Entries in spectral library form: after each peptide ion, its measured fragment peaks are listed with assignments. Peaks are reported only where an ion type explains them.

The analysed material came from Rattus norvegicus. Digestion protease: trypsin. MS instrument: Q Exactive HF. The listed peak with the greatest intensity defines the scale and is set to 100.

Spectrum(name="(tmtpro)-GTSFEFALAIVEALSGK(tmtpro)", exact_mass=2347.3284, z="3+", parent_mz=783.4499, peaks=[(120.081, 25, "immonium F"), (157.134, 2, "int. AL-CO"), (185.129, 3, "int. AL"), (185.165, 3, "int. IV-CO"), (201.123, 3, "int. LS"), (213.160, 3, "int. IV"), (229.119, 4, "int. VE"), (300.157, 3, "int. VEA"), (305.215, 3, "cleaved tag"), (342.203, 2, "int. IVE"), (451.320, 15, "y1"), (508.342, 30, "y2"), (550.316, 2, "b3"), (595.374, 29, "y3"), (697.385, 5, "b4"), (708.458, 14, "y4"), (779.496, 8, "y5"), (826.427, 43, "b5"), (908.538, 7, "y6"), (973.496, 43, "b6"), (1007.608, 5, "y7"), (1026.524, 3, "b7-H2O"), (1044.533, 100, "b7"), (1157.617, 44, "b8"), (1228.655, 47, "b9"), (1341.739, 9, "b10")])
How sure: high

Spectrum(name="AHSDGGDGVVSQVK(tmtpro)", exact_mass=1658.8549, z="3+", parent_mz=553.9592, peaks=[(110.071, 14, "immonium H"), (157.097, 6, "int. GV"), (159.113, 3, "int. VS-CO"), (169.097, 2, "int. VS-H2O"), (181.108, 4, "a2"), (187.108, 5, "int. VS"), (209.103, 18, "b2"), (216.098, 18, "int. SQ"), (296.135, 5, "b3"), (297.155, 2, "int. VSQ-H2O"), (305.214, 12, "cleaved tag"), (315.166, 3, "int. VSQ"), (411.162, 3, "b4"), (451.319, 100, "y1"), (468.184, 2, "b5"), (525.205, 4, "b6"), (550.388, 59, "y2"), (622.222, 4, "b7-H2O"), (640.231, 12, "b7"), (660.436, 8, "y3-H2O"), (661.420, 12, "y3-NH3"), (669.258, 4, "a8"), (678.446, 7, "y3"), (679.242, 8, "b8-H2O"), (697.253, 64, "b8"), (748.453, 5, "y4-NH3"), (765.478, 22, "y4"), (768.326, 27, "a9"), (778.310, 11, "b9-H2O"), (796.321, 80, "b9"), (864.545, 3, "y5"), (867.395, 2, "a10"), (877.377, 2, "b10-H2O"), (895.390, 13, "b10"), (964.409, 6, "b11-H2O"), (1110.482, 2, "b12")])
How sure: high

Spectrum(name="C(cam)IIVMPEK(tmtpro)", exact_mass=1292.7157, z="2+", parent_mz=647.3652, peaks=[(185.165, 4, "int. IV-CO"), (201.106, 2, "int. MP-CO"), (213.160, 6, "int. IV"), (227.176, 2, "int. II"), (229.100, 2, "int. MP"), (246.127, 62, "a2"), (274.122, 66, "b2"), (305.215, 4, "cleaved tag"), (326.244, 2, "int. IIV"), (359.211, 6, "a3"), (369.196, 2, "b3-H2O"), (387.206, 46, "b3"), (404.732, 2, "y4++"), (451.320, 25, "y1"), (458.280, 4, "a4"), (486.275, 9, "b4"), (562.352, 1, "y2-H2O"), (580.363, 9, "y2"), (659.405, 2, "y3-H2O"), (677.415, 100, "y3"), (808.456, 33, "y4"), (907.524, 11, "y5"), (1020.609, 4, "y6")])
How sure: high

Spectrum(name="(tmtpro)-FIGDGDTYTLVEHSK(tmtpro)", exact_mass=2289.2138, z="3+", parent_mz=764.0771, peaks=[(110.071, 90, "immonium H"), (120.081, 18, "immonium F"), (136.076, 62, "immonium Y"), (305.215, 43, "cleaved tag"), (451.320, 100, "y1"), (452.283, 41, "b1"), (538.352, 93, "y2"), (565.367, 62, "b2"), (622.387, 24, "b3"), (657.401, 13, "y3-H2O"), (675.411, 84, "y3"), (737.416, 30, "b4"), (786.444, 28, "y4-H2O"), (794.436, 12, "b5"), (804.454, 63, "y4"), (903.522, 35, "y5"), (909.464, 65, "b6"), (992.502, 41, "b7-H2O"), (1010.512, 92, "b7"), (1016.608, 17, "y6"), (1117.655, 13, "y7"), (1155.565, 15, "b8-H2O"), (1173.575, 20, "b8"), (1256.613, 47, "b9-H2O"), (1274.623, 49, "b9"), (1364.735, 20, "y9-NH3"), (1369.695, 11, "b10-H2O"), (1387.709, 12, "b10"), (1615.817, 10, "b12")])
How sure: high

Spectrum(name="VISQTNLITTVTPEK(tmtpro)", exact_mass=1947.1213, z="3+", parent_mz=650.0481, peaks=[(171.113, 2, "int. TP-CO"), (173.128, 3, "int. IS-CO"), (185.165, 25, "a2"), (199.108, 6, "int. TP"), (201.123, 4, "int. IS"), (213.160, 10, "b2"), (216.098, 6, "int. SQ"), (227.103, 3, "int. PE"), (284.161, 2, "int. TTV-H2O"), (302.171, 2, "int. TTV"), (305.214, 3, "cleaved tag"), (317.146, 2, "int. SQT"), (329.182, 5, "int. ISQ"), (428.250, 2, "b4"), (431.189, 2, "int. SQTN"), (442.266, 2, "int. TNLI"), (451.320, 29, "y1"), (562.353, 4, "y2-H2O"), (580.363, 22, "y2"), (625.330, 2, "b6-H2O"), (626.311, 2, "b6-NH3"), (643.341, 7, "b6"), (677.415, 100, "y3"), (728.429, 2, "a7"), (738.414, 4, "b7-H2O"), (739.397, 6, "b7-NH3"), (756.425, 18, "b7"), (760.454, 2, "y4-H2O"), (778.463, 24, "y4"), (851.498, 2, "b8-H2O"), (852.481, 3, "b8-NH3"), (869.509, 6, "b8"), (952.546, 4, "b9-H2O"), (1061.616, 2, "y7-H2O"), (1079.628, 2, "y7")])
How sure: high